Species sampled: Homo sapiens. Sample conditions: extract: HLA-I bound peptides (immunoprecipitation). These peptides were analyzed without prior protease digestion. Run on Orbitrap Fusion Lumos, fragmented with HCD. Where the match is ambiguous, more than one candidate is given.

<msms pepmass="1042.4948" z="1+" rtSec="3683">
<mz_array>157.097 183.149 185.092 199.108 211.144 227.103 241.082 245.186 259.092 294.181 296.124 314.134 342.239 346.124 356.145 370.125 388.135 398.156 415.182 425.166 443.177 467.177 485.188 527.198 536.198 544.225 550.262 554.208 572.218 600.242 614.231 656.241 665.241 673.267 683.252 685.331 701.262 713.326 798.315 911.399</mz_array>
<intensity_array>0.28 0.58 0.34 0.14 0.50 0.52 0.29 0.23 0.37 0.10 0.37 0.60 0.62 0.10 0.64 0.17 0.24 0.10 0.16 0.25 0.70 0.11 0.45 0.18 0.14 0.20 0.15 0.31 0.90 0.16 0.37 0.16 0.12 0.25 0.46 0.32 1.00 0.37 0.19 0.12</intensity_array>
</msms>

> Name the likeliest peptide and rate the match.
SPEEEEPIL
Posterior probability: 0.99

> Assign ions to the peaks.
157.097 (a2) | 183.149 (int. PI-CO) | 185.092 (b2) | 199.108 (int. PE-CO) | 211.144 (int. PI) | 227.103 (int. PE) | 241.082 (int. EE-H2O) | 245.186 (y2) | 259.092 (int. EE) | 314.134 (b3) | 342.239 (y3) | 356.145 (int. PEE) | 370.125 (int. EEE-H2O) | 388.135 (int. EEE) | 415.182 (a4) | 425.166 (b4-H2O) | 443.177 (b4) | 485.188 (int. PEEE) | 544.225 (a5) | 554.208 (b5-H2O) | 572.218 (b5) | 614.231 (int. PEEEE) | 673.267 (a6) | 683.252 (b6-H2O) | 701.262 (b6) | 798.315 (b7) | 911.399 (b8)